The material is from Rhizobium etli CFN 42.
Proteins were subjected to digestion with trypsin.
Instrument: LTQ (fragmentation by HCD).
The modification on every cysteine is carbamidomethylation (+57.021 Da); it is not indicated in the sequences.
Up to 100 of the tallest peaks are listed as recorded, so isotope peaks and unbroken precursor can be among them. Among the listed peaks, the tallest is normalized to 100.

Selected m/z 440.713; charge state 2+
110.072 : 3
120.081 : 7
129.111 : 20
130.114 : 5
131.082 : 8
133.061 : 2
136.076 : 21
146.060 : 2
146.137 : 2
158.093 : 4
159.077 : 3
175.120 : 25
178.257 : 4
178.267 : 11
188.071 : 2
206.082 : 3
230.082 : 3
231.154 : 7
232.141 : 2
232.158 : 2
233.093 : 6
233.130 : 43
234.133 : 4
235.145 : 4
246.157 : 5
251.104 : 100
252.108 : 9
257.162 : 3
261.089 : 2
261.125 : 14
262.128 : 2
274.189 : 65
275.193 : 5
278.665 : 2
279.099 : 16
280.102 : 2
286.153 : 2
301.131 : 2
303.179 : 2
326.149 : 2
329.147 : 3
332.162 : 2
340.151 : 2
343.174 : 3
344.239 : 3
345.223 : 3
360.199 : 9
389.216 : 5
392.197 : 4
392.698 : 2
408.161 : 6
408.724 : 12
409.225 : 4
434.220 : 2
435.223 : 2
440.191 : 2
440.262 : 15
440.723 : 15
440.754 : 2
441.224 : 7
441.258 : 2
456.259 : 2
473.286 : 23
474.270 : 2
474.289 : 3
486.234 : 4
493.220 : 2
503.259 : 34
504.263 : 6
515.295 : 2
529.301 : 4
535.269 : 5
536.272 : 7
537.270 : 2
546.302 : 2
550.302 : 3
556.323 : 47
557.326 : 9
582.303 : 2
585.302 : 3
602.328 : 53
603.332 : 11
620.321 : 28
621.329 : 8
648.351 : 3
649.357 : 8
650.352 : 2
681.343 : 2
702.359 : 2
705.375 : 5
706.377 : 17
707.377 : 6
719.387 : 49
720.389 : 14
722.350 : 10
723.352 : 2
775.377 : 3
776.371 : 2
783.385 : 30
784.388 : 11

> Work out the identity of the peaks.
y1 +R 175.12
y2 +V 274.19
y3 +D 389.22
y4 +N 503.26
y5 +V 602.33
b2 +DY 279.10
y1-NH3 158.09
y2-NH3 257.16
y4-NH3 486.23
y5-NH3 585.30
b2-H2O 261.09
a2 251.10
int VND 329.15
imm(Y) 136.08
a2 isotope 252.11
y2 isotope 275.19
b2 isotope 280.10
y4 isotope 504.26
y5 isotope 603.33

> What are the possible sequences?
DYVNDVR
Probability correct: 99%

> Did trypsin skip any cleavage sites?
No.